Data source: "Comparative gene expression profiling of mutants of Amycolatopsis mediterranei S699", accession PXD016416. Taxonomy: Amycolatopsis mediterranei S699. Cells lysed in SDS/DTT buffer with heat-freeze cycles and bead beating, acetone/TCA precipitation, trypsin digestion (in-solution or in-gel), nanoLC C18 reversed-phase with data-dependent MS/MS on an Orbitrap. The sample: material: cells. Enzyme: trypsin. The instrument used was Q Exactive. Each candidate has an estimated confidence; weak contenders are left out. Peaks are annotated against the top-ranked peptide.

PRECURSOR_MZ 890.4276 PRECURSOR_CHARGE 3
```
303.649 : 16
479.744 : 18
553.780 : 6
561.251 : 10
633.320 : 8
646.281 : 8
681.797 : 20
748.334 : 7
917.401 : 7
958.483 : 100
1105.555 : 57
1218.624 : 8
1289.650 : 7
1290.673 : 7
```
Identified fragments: 479.744 y_8++; 633.320 y_5; 748.334 y_6; 917.401 b_9; 958.483 y_8; 1105.555 y_9; 1218.624 y_10; 1289.650 y_11
Suggested sequence: ATIGNM[Oxidation]SPEFGSTAAIFPIDEETVR (fairly confident)
Mods: oxidation on M6; Calculated monoisotopic mass: 2668.2690 Da; Precursor error: -3.0 ppm; Share of listed intensity explained: 76%; Cleavages seen: 7 of 24; Protein: Aconitate hydratase A (RAM_25225, A0A9R0NZK6); Organism: Amycolatopsis mediterranei; Stretches of unproven order: A1-E9, F10-A14, P18-I19, E21-R25